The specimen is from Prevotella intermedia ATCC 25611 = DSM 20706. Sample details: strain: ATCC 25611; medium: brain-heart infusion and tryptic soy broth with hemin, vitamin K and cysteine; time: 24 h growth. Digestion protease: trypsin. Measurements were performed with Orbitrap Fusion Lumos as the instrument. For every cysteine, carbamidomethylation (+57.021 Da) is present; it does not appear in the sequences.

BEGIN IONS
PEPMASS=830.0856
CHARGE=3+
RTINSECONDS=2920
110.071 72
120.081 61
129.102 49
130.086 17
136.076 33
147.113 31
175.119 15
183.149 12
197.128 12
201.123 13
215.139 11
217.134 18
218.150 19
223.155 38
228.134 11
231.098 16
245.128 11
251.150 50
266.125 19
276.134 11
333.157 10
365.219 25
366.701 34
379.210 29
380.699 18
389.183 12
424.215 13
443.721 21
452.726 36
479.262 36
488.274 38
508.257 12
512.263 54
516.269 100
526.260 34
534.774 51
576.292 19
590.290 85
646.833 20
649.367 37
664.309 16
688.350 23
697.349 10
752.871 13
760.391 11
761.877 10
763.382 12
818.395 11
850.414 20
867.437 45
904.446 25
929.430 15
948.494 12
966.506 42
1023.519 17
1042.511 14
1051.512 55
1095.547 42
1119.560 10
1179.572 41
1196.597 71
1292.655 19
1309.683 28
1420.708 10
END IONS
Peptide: HLGAHPFSGFQLTEVW(diox)GLNFAK
Estimated probability: 45%
Not ruled out: HLGAHPFSGFQITEVW(diox)GLNFAK - 45%
The I/L forms fit the peaks equally well.
Observed mass: 2487.235 Da
What each peak is (top candidate): immonium H = 110.071, immonium F = 120.081, y1-H2O = 129.102, y1-NH3 = 130.086, y1 = 147.113, internal-LT-H2O = 197.128, y2-NH3 = 201.123, internal-LT = 215.139, internal-PF-CO = 217.134, y2 = 218.150, a2 = 223.155, internal-LN = 228.134, internal-TE = 231.098, internal-PF = 245.128, b2 = 251.150, internal-GAH = 266.125, internal-FQ = 276.134, internal-GFQ = 333.157, y3 = 365.219, b4 = 379.210, b7^2 = 380.699, internal-W(diox)GL = 389.183, b8^2 = 424.215, b9-H2O^2 = 443.721, b9^2 = 452.726, y4 = 479.262, a5 = 488.274, b5 = 516.269, b10^2 = 526.260, b11^2 = 590.290, b12^2 = 646.833, y6 = 649.367, internal-PFSGFQ = 664.309, b13-H2O^2 = 688.350, b13^2 = 697.349, b14-H2O^2 = 752.871, b7 = 760.391, b14^2 = 761.877, y7-NH3 = 850.414, y7 = 867.437, b9 = 904.446, y8 = 966.506, a10 = 1023.519, b10 = 1051.512, y9 = 1095.547, y20^2 = 1119.560, b11 = 1179.572, y10 = 1196.597, b12 = 1292.655, y11 = 1309.683, y12-NH3 = 1420.708